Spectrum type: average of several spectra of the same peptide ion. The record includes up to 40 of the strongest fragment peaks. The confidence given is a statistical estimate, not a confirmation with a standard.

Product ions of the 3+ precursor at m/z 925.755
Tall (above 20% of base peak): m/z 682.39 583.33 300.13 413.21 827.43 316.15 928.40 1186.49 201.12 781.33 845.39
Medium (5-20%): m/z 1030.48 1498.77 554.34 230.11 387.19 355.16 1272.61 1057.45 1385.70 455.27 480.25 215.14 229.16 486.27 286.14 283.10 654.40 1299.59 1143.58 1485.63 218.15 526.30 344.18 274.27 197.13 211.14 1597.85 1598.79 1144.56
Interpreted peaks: [(201.12, "y2-NH3"), (218.15, "y2"), (316.15, "y3-NH3"), (480.25, "y4"), (781.33, "y7"), (928.40, "y8"), (1057.45, "y9"), (1186.49, "y10"), (1272.61, "b10-H2O"), (1299.59, "y11"), (1485.63, "y13")]
Sequence: QQILTE[Carboxy]EQYLDALEEFGDEFDAK (0.45) / QQILTEE[Carboxy]QYLDALEEFGDEFDAK (0.45)
The doubt is over which residue is modified.
Protein match: DNA-directed RNA polymerase subunit beta' (rpoC, P0A8T7)
Protein's organism: Escherichia coli

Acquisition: Species of origin: Escherichia coli. Fragmentation was done with HCD.